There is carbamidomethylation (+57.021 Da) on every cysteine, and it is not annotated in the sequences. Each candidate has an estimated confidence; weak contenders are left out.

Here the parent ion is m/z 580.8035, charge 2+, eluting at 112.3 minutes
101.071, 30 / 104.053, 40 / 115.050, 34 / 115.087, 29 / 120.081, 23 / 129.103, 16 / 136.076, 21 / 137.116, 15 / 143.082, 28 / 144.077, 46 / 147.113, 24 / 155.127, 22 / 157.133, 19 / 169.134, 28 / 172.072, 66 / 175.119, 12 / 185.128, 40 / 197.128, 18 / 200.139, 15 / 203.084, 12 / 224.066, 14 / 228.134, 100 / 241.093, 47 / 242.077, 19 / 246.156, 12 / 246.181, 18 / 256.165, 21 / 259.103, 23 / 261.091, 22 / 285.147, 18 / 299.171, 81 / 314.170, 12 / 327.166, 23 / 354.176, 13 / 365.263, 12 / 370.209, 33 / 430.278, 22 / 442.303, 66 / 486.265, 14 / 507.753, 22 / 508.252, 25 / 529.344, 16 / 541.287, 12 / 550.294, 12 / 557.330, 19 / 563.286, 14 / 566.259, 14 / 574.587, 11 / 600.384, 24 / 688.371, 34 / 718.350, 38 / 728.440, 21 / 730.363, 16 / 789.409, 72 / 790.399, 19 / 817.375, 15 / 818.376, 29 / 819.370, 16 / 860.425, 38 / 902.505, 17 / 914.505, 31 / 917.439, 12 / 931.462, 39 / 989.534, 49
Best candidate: [Carbamyl]-QSLTMDPVVK (99%)
PTMs: carbamylation on the N-terminus; Matched intensity: 31%; Backbone bonds with an ion: 7 of 9; Protein match: Heat shock 70 kDa protein 4 (HSPA4, P34932); Position in protein: 755-764; Organism: Homo sapiens
Identified fragments: [(101.071, "Q immonium"), (104.053, "M immonium"), (129.103, "y(1)-H2O"), (144.077, "a(1)"), (147.113, "y(1)"), (172.072, "b(1)"), (241.093, "b(2)-H2O"), (242.077, "b(2)-NH3"), (246.181, "y(2)"), (259.103, "b(2)"), (354.176, "b(3)-H2O"), (442.303, "y(4)"), (486.265, "y(9)-H2O(2+)"), (557.330, "y(5)"), (688.371, "y(6)"), (902.505, "y(8)"), (989.534, "y(9)")]

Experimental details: In terms of species, the sample is from Homo sapiens. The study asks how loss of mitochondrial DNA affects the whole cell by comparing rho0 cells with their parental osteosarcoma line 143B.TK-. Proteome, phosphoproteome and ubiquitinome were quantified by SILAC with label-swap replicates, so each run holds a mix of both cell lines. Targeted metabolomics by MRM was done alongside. Proteolysis: trypsin. The experiment used HCD for fragmentation.